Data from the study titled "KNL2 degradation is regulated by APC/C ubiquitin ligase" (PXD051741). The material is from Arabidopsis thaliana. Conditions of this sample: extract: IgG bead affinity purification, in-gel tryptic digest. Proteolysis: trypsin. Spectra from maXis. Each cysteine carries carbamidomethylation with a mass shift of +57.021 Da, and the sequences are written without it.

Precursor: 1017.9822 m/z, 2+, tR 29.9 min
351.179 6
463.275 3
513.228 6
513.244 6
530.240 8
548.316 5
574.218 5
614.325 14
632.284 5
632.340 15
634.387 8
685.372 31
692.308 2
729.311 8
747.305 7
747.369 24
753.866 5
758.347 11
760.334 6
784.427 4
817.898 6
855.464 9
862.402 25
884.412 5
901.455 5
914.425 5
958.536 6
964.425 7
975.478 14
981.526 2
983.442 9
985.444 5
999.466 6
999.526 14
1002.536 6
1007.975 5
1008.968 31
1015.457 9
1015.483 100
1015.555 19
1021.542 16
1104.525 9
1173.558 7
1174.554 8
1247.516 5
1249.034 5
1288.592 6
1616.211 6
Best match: SNVTETDIAEIN[Deamidated]DKGGSGAR - 90%
Chemical formula: C81H135N25O36
Precursor mass error: -0.2 ppm
Share of listed intensity explained: 35%
Explained peaks: 513.228 is b5-18, 614.325 is y7-18, 632.284 is b6, 632.340 is y7, 729.311 is b7-18, 747.305 is b7, 747.369 is y8, 862.402 is y9, 914.425 is b9-17, 975.478 is y10, 1008.968 is precursor-18^2, 1104.525 is y11, 1173.558 is b11, 1174.554 is b11 13C, 1288.592 is b12